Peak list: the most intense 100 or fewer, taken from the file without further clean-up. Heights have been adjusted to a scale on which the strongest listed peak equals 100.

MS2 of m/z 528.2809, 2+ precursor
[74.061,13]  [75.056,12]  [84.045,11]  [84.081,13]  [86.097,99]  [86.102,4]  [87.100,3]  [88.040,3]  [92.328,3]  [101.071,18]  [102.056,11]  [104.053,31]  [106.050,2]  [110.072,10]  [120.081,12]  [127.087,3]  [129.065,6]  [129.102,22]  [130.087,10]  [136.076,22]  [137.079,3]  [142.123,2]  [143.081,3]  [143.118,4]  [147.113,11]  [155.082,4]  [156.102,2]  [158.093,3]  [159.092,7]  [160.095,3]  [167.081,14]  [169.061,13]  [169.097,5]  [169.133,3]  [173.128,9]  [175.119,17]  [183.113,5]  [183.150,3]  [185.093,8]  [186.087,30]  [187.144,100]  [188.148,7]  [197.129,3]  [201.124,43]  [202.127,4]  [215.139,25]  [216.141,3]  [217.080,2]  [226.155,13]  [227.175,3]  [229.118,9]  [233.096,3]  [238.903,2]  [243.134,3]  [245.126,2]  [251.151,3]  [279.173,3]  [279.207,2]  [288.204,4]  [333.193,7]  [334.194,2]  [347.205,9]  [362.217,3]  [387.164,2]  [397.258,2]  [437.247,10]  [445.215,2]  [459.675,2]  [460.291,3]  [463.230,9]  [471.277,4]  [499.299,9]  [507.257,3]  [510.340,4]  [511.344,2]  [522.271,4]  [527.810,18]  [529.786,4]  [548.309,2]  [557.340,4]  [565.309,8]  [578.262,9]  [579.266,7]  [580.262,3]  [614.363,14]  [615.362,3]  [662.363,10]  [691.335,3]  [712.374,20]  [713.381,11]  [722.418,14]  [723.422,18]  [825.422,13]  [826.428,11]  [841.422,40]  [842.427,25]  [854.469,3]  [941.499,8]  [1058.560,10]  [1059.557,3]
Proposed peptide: TLEFQVYR (confidence 99%)
PTMs: none | Calculated mass: 1054.5447 Da | Bonds covered: 5 of 7 | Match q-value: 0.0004 | Protein: Transmembrane protein 131 (Tmem131, O70472) | Location: 895-902 | Residues whose order the peaks leave open: T1-L2, V6-Y7
Annotated peaks:
y1 175.119
y3 437.247
y4 565.309
y5 712.374
y6 841.422
b2 215.139
y1-NH3 158.093
b2-H2O 197.129
a1 74.061
a2 187.144
int(LE) 243.134
immonium E-H2O 84.045
immonium L/I 86.097
immonium Q 101.071
immonium E 102.056
immonium F 120.081
immonium Y 136.076
immonium L/I iso1 87.100
immonium Y iso1 137.079
a2 iso1 188.148
b2 iso1 216.141
y5 iso1 713.381
y6 iso1 842.427

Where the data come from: Sample organism: Mus musculus. Lysis in 100 mM sodium carbonate; 20,000 g pellet as membrane fraction solubilised in RIPA; FASP digestion with trypsin/LysC; nano-LC C18 EASY-Spray column on Q Exactive, label-free (LFQ). Sample conditions: strain: LLCsr; tumor type: lung cancer; extract: membrane-enriched fraction. Proteolysis: trypsin. The fragmentation method was HCD, and the measurements were made on Q Exactive.